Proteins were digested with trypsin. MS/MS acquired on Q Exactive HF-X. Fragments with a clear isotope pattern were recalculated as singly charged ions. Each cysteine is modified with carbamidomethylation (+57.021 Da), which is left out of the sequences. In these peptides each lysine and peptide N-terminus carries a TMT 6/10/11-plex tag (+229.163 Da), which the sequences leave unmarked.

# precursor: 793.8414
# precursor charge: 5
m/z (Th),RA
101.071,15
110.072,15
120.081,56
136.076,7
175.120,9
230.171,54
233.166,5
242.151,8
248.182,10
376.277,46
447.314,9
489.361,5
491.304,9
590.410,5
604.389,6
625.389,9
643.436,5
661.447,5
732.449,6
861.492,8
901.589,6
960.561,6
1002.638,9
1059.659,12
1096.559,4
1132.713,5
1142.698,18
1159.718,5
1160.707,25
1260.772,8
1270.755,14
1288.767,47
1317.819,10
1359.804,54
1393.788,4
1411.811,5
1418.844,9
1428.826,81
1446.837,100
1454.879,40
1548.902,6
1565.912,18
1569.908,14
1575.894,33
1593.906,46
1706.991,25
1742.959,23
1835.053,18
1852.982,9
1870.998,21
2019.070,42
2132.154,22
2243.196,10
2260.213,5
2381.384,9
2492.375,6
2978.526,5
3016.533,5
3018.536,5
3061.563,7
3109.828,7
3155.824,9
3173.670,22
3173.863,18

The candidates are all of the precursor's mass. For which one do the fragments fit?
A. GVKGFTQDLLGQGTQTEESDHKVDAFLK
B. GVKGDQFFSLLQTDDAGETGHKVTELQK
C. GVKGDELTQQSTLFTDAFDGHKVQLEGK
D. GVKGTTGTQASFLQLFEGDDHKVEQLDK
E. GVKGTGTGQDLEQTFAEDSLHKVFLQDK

Best fit: D
Per candidate, the matched b and y ions number 3 for A, 1 for B, 1 for C, 20 for D and 5 for E.

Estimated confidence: 0.99
Annotation:
101.07 Q immonium
110.07 H immonium
120.08 F immonium
230.17 intact tag
242.15 LQ internal
376.28 y1
491.30 y2
604.39 y3
732.45 y4
861.49 y5
901.59 b5
960.56 y6
1002.64 b6
1059.66 b7
1132.71 a8
1142.70 b8-H2O
1160.71 b8
1260.77 a9
1270.76 b9-H2O
1288.77 b9
1317.82 y7
1359.80 b10
1418.84 a11
1428.83 b11-H2O
1446.84 b11
1454.88 y8
1565.91 a12
1569.91 y9
1575.89 b12-H2O
1593.91 b12
1706.99 b13
1835.05 b14
1852.98 y12-H2O
1871.00 y12